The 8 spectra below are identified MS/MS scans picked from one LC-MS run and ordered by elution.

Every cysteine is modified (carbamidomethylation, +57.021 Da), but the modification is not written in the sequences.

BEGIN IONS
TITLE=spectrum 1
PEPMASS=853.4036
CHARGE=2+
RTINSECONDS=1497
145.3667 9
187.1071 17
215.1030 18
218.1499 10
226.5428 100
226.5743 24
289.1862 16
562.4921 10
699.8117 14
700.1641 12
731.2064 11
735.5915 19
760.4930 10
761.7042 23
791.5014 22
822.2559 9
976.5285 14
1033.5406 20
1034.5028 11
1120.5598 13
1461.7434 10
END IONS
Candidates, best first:
* DVAGENSGSANSSLQAAK (90%)
Labelled peaks: 187.1071 [a2] | 215.1030 [b2] | 218.1499 [y2] | 289.1862 [y3] | 1120.5598 [y12]

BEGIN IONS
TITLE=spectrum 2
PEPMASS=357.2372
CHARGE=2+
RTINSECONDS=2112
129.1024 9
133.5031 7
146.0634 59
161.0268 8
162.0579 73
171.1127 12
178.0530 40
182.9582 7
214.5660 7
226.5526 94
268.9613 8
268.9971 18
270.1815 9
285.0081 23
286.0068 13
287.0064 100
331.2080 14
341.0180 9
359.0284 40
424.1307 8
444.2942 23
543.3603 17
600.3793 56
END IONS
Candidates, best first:
* IGVIVGR (95%)
Labelled peaks: 171.1127 [b2] | 270.1815 [b3] | 331.2080 [y3] | 444.2942 [y4] | 543.3603 [y5] | 600.3793 [y6]

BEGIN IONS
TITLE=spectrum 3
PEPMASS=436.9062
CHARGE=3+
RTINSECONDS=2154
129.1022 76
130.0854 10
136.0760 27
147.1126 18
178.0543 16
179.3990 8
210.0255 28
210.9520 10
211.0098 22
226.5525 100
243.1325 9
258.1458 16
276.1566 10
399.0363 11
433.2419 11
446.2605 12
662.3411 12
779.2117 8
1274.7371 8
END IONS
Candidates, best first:
* LKLYESEGIEK (90%)
Labelled peaks: 129.1022 [y1-18] | 130.0854 [y1-17] | 136.0760 [immonium Y] | 147.1126 [y1] | 258.1458 [y2-18] | 276.1566 [y2] | 446.2605 [y4] | 662.3411 [y6]

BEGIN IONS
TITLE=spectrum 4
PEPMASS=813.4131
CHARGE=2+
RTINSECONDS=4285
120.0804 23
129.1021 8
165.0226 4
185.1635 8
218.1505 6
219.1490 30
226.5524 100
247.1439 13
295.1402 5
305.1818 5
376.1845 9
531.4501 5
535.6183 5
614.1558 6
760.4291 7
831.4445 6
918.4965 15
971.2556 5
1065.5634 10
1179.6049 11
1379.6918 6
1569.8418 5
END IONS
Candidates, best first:
* FVEANFSAVQDLSAK (99%)
Labelled peaks: 120.0804 [immonium F] | 129.1021 [y1-18] | 218.1505 [y2] | 219.1490 [a2] | 247.1439 [b2] | 305.1818 [y3] | 376.1845 [b3] | 760.4291 [y7] | 831.4445 [y8] | 918.4965 [y9] | 1065.5634 [y10] | 1179.6049 [y11] | 1379.6918 [y13]

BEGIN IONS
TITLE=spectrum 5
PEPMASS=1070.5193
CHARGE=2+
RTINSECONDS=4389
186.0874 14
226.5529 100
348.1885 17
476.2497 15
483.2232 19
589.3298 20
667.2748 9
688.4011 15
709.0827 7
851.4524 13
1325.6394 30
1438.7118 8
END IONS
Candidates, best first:
* ESVNASNLGGSSWYVLQNSK (90%)
Labelled peaks: 186.0874 [internal-NA] | 348.1885 [y3] | 476.2497 [y4] | 483.2232 [b5-18] | 589.3298 [y5] | 688.4011 [y6] | 851.4524 [y7] | 1325.6394 [y12] | 1438.7118 [y13]

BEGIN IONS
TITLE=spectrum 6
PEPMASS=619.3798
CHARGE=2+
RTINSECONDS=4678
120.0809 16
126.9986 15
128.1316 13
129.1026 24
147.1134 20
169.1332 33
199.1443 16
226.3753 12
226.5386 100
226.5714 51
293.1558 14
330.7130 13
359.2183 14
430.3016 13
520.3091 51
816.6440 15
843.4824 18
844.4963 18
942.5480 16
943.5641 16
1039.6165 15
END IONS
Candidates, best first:
* VVPVDLNAIGLK (90%)
Labelled peaks: 129.1026 [y1-18] | 147.1134 [y1] | 199.1443 [b2] | 430.3016 [y4] | 520.3091 [y10^2] | 843.4824 [y8] | 942.5480 [y9] | 1039.6165 [y10]

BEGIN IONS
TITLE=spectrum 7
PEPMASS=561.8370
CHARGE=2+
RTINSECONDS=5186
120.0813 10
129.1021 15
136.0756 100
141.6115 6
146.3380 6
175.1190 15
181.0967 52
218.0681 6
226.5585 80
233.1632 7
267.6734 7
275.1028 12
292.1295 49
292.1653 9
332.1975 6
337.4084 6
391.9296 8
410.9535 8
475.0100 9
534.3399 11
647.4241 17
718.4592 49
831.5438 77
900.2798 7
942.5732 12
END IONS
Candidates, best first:
* YQIAIFLVR (99%)
Labelled peaks: 120.0813 [immonium F] | 136.0756 [immonium Y] | 175.1190 [y1] | 267.6734 [y4^2] | 275.1028 [b2-17] | 292.1295 [b2] | 332.1975 [internal-AIF] | 534.3399 [y4] | 647.4241 [y5] | 718.4592 [y6] | 831.5438 [y7] | 942.5732 [y8-17]

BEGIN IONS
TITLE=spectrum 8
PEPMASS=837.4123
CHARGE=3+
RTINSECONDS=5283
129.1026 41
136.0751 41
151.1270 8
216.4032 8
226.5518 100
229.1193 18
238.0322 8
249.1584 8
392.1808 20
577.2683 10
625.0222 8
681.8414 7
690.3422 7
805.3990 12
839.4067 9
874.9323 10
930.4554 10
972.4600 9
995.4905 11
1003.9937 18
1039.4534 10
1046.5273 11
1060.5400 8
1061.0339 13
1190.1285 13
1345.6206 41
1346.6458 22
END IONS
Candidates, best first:
* IDYIEQAGFKPSDLENITWDR (90%)
Labelled peaks: 136.0751 [immonium Y] | 229.1193 [b2] | 392.1808 [b3] | 577.2683 [y4] | 839.4067 [y14^2] | 874.9323 [y15^2] | 930.4554 [y16-17^2] | 1046.5273 [y8] | 1345.6206 [y11]

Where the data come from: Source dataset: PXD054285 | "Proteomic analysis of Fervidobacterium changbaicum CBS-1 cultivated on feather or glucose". The sample originates from Fervidobacterium changbaicum. Experimental condition: strain: CBS-1; genome: CP026721. Digestion of the proteins employed trypsin. The experiment used Orbitrap Exploris 480 as its mass spectrometer.